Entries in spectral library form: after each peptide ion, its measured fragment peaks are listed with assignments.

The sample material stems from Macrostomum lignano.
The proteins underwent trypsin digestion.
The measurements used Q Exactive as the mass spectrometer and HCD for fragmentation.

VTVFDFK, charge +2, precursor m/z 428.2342
	101.072: 2
	101.108: 2 (K immonium)
	110.072: 2
	111.092: 4
	120.081: 35 (F immonium)
	128.107: 42
	129.103: 29 (y1-H2O)
	130.065: 3
	130.087: 9 (y1-NH3)
	133.043: 1
	136.076: 6
	138.092: 8
	147.113: 31 (y1)
	155.118: 8
	159.092: 4
	173.129: 84 (a2)
	175.119: 8
	183.113: 21 (b2-H2O)
	183.149: 1
	185.165: 17
	188.071: 5
	199.181: 5
	201.124: 50 (b2)
	208.844: 15
	208.857: 3
	211.108: 2
	213.160: 8
	219.149: 9 (internal VF-CO)
	227.176: 3
	231.149: 2
	235.108: 6 (internal FD-CO)
	247.144: 8 (internal VF)
	259.144: 1
	263.103: 12 (internal FD)
	275.081: 3
	276.171: 10 (y2-H2O)
	277.155: 2 (y2-NH3)
	282.182: 6 (b3-H2O)
	294.181: 100 (y2)
	303.170: 2
	304.162: 2
	348.192: 2 (internal TVF)
	362.171: 29 (internal VFD)
	382.177: 2
	391.198: 4 (y3-H2O)
	409.208: 30 (y3)
	410.173: 4 (internal FDF)
	417.245: 5
	438.145: 3
	445.208: 3
	463.219: 10 (internal TVFD)
	473.203: 2
	481.245: 4
	509.241: 2 (internal VFDF)
	530.331: 9
	538.266: 4 (y4-H2O)
	556.277: 46 (y4)
	582.292: 2
	643.415: 20
	655.346: 43 (y5)
	738.385: 3 (y6-H2O)
	756.394: 46 (y6)
	756.496: 3
	766.377: 3
Estimated probability: 0.99

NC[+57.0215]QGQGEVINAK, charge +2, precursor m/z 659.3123
	101.006: 2
	101.071: 10 (Q immonium)
	102.055: 3 (E immonium)
	103.022: 3
	110.072: 9
	115.021: 7
	115.050: 3
	117.066: 7
	120.081: 4
	129.066: 3
	129.102: 17 (y1-H2O)
	130.086: 5 (y1-NH3)
	132.011: 4
	132.077: 16
	133.043: 6 (C(cam) immonium)
	134.027: 4
	136.076: 6
	141.102: 4
	142.032: 3
	143.016: 4
	144.048: 3
	147.113: 7 (y1)
	155.081: 3
	160.043: 20
	162.058: 3
	162.087: 5
	175.119: 5
	176.020: 9
	178.053: 100
	180.049: 5
	186.087: 3
	186.123: 2
	201.123: 6 (y2-NH3)
	204.134: 2
	210.025: 34
	212.041: 2
	218.150: 4 (y2)
	228.097: 3
	236.040: 4
	246.079: 2
	247.085: 4 (a2)
	262.056: 3
	273.119: 2
	275.081: 14 (b2)
	292.107: 3
	315.166: 3 (y3-NH3)
	332.193: 9 (y3)
	445.277: 7 (y4)
	544.345: 4 (y5)
	730.408: 7 (y7)
	915.487: 8 (y9)
	1026.519: 3 (y10-NH3)
Estimated probability: 0.99

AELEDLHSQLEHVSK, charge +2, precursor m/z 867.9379
	101.072: 8 (Q immonium)
	102.056: 6 (E immonium)
	110.072: 100 (H immonium)
	129.102: 17 (y1-H2O)
	130.086: 5 (y1-NH3)
	147.113: 16 (y1)
	155.082: 3
	173.092: 19 (a2)
	175.119: 9
	178.054: 25
	197.129: 7
	201.087: 56 (b2)
	201.124: 6
	209.140: 10 (internal HV-CO)
	210.026: 13
	215.139: 6 (internal EL-CO)
	216.098: 3 (internal SQ)
	216.135: 9 (y2-H2O)
	234.145: 39 (y2)
	237.135: 17 (internal HV)
	243.134: 17 (internal EL)
	245.076: 3 (internal ED)
	251.150: 3 (internal LH)
	267.110: 5 (internal EH)
	272.172: 9
	303.348: 5
	314.171: 19 (b3)
	333.213: 24 (y3)
	358.161: 21 (internal LED)
	366.177: 7 (internal DLH)
	443.214: 3 (b4)
	452.260: 3 (y4-H2O)
	470.273: 26 (y4)
	540.230: 7 (b5-H2O)
	558.240: 17 (b5)
	580.310: 3 (y10-H2O++)
	589.321: 5 (y10++)
	595.284: 14
	599.317: 12 (y5)
	643.330: 3 (a6)
	671.327: 3 (b6)
	687.839: 3
	694.352: 9
	701.834: 15 (b12++)
	712.398: 7 (y6)
	732.343: 6
	748.228: 6
	751.368: 3 (b13++)
	767.897: 6 (y13++)
	780.390: 9 (a7)
	808.385: 15 (b7)
	831.412: 9
	840.460: 5 (y7)
	895.412: 6 (b8)
	927.491: 29 (y8)
	1005.465: 3 (b9-H2O)
	1023.475: 6 (b9)
	1064.551: 27 (y9)
	1136.558: 11 (b10)
	1177.630: 7 (y10)
	1265.602: 25 (b11)
	1292.664: 11 (y11)
	1402.655: 7 (b12)
	1421.697: 6 (y12)
Estimated probability: 0.99

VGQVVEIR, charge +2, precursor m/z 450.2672
	101.071: 84 (Q immonium)
	102.055: 15 (E immonium)
	110.072: 13
	115.087: 9
	120.081: 26
	127.087: 16
	129.066: 10
	129.102: 71 (a2)
	130.086: 12
	136.076: 25
	141.102: 8
	143.118: 73
	147.113: 15
	155.081: 8
	155.118: 10
	157.097: 36 (b2)
	157.133: 10
	158.092: 16 (y1-NH3)
	160.043: 9
	167.093: 9
	169.061: 13
	171.113: 43
	173.092: 7
	173.128: 53
	174.124: 17
	175.119: 71 (y1)
	178.053: 23
	182.129: 9
	183.113: 31
	185.165: 11
	186.087: 35 (internal GQ)
	193.097: 10
	199.144: 9 (internal VV)
	200.139: 17 (internal QV-CO)
	201.123: 19 (internal VE-CO)
	210.025: 12
	226.155: 8
	228.134: 10 (internal QV)
	229.118: 10 (internal VE)
	240.134: 9
	254.150: 33
	257.160: 13 (a3)
	258.660: 7 (y4++)
	271.176: 13 (y2-NH3)
	272.159: 12
	285.155: 56 (b3)
	288.203: 94 (y2)
	311.182: 24
	325.223: 9
	328.209: 30
	363.218: 34 (y6-H2O++)
	391.237: 10
	417.245: 36 (y3)
	441.293: 12
	516.314: 97 (y4)
	528.325: 100
	615.382: 90 (y5)
	627.393: 27
	726.414: 10 (y6-NH3)
	728.440: 37
	743.440: 21 (y6)
	783.435: 21 (y7-NH3)
	799.478: 14
	800.461: 97 (y7)
Estimated probability: 0.99

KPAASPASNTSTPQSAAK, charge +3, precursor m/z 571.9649
	115.087: 3 (internal AA-CO)
	129.103: 31 (y1-H2O)
	130.086: 2 (y1-NH3)
	141.103: 4 (internal PA-CO)
	143.082: 3 (internal AA)
	147.113: 12 (y1)
	161.092: 4
	169.098: 13 (internal PA)
	171.076: 14
	175.119: 3
	188.103: 4 (internal NT-CO)
	202.083: 9 (internal SN)
	209.377: 54
	209.390: 12
	216.098: 4 (internal NT)
	218.150: 7 (y2)
	226.119: 16 (internal PQ)
	226.155: 3 (b2)
	238.120: 2 (internal ASP-H2O)
	240.135: 11 (internal PAA)
	256.130: 4 (internal ASP)
	262.664: 7
	276.065: 3
	276.661: 11 (b6++)
	289.188: 8 (y3)
	297.193: 4 (b3)
	301.169: 11 (y6++)
	309.155: 3 (internal TPQ-H2O)
	311.351: 2
	313.151: 4 (internal PQS)
	327.166: 10 (internal TPQ)
	351.692: 2 (y7++)
	366.179: 3
	368.230: 7 (b4)
	376.219: 13 (y4)
	377.197: 2
	384.188: 8 (internal PQSA)
	427.230: 2
	437.253: 11 (b5-H2O)
	455.227: 7 (internal PQSAA)
	455.262: 34 (b5)
	488.747: 3
	495.260: 3 (internal PAASPA)
	504.280: 3 (y5)
	539.268: 2
	601.331: 100 (y6)
	623.352: 32 (b7)
	692.376: 13 (b8-H2O)
	702.379: 26 (y7)
	710.384: 20 (b8)
	736.367: 5
	753.390: 3
	789.410: 33 (y8)
	824.427: 21 (b9)
	890.459: 11 (y9)
	977.469: 3
Estimated probability: 0.99